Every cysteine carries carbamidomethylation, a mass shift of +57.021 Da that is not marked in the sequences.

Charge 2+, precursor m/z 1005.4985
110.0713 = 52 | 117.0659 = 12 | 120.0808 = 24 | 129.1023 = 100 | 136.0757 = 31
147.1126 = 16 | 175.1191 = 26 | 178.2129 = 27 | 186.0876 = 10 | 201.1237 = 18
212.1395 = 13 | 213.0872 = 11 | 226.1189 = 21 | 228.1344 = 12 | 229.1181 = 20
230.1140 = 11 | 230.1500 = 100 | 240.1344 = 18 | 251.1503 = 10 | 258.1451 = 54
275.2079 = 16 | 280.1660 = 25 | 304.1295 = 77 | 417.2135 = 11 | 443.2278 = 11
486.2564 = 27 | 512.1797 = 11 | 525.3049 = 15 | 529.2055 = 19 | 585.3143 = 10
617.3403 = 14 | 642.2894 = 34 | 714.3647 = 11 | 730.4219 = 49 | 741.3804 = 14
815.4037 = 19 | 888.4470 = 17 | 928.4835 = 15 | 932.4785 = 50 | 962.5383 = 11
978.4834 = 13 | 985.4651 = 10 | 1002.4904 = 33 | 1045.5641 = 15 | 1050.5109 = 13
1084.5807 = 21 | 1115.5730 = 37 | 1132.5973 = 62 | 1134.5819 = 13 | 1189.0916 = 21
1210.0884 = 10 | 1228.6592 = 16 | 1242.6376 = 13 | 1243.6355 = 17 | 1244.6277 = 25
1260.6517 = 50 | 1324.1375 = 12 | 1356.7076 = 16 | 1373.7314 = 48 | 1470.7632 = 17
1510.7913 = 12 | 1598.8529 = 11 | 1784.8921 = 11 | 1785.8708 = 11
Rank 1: (ac)-E(pyro)EEKNQILNFSESYKK - 99%
Monoisotopic mass: 2008.9742 Da
Error: +4.1 ppm
Cleavages seen: 11 of 15
Measured neutral mass: 2008.982 Da
Stretches of unproven order: E1-E3, S11-E12, S13-Y14
Peak identities: [(120.0808, "immonium F"), (129.1023, "y1-H2O"), (136.0757, "immonium Y"), (147.1126, "y1"), (275.2079, "y2"), (525.3049, "y4"), (741.3804, "y6"), (888.4470, "y7"), (985.4651, "y8-NH3"), (1002.4904, "y8"), (1115.5730, "y9"), (1228.6592, "y10"), (1356.7076, "y11"), (1470.7632, "y12"), (1598.8529, "y13")]

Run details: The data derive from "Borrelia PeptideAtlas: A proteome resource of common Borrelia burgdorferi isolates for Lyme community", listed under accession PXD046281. Source species: Borreliella burgdorferi. The sample: run type: fraction series; strain: B31-5A4; extract: total proteome, high pH reversed-phase fractionation; fraction: fraction 8.